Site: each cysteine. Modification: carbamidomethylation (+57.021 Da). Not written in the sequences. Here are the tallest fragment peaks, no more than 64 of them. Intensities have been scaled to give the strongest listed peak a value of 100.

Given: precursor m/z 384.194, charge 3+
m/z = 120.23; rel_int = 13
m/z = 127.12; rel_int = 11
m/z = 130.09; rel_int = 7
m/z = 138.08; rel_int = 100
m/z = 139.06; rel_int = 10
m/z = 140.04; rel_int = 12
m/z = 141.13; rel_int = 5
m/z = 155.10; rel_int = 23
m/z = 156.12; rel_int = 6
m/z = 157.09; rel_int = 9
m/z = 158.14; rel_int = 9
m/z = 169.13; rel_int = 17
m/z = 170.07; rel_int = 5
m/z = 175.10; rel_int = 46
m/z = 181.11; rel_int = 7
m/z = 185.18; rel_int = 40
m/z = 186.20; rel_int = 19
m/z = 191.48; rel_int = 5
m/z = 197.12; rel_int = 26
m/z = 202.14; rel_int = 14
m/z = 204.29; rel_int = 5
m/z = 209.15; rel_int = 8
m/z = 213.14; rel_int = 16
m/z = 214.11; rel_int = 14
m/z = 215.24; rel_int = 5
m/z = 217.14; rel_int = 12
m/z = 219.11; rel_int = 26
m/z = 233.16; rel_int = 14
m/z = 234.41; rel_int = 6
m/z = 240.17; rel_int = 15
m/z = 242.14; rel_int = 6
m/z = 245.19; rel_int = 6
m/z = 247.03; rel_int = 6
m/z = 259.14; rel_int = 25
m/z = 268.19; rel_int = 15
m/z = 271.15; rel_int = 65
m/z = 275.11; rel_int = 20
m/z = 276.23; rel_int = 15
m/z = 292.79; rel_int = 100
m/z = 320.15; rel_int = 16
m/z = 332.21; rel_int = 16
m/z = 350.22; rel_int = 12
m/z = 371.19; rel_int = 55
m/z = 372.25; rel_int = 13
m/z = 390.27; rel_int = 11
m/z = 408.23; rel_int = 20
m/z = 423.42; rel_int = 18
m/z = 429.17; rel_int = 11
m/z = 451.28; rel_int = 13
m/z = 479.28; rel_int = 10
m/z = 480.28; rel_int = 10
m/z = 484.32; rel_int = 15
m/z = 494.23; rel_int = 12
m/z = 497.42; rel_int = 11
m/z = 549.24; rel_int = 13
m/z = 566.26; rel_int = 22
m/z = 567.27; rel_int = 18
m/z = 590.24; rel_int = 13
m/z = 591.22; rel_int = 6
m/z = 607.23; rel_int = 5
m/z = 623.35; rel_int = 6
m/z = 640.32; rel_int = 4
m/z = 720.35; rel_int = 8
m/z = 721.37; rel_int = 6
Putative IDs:
1. AM[+15.9949]LVLQAHHD [good]
Molecular formula: C49H79N15O15S; Theoretical neutral mass: 1149.5601 Da; Explained intensity: 14%; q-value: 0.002; Protein's organism: Mycolicibacterium smegmatis; Observed mass: 1149.560 Da
Ions assigned: y2 271.15 | b2 219.11 | y3 408.23 | b3 332.21 | y4 479.28 | y6 720.35 | y5 607.23

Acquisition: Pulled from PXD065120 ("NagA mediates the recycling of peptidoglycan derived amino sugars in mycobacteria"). Material from Mycolicibacterium smegmatis was analysed. Digestion: trypsin. Acquired on Orbitrap Fusion. Low-resolution MS/MS; allow 0.5 m/z on fragment masses.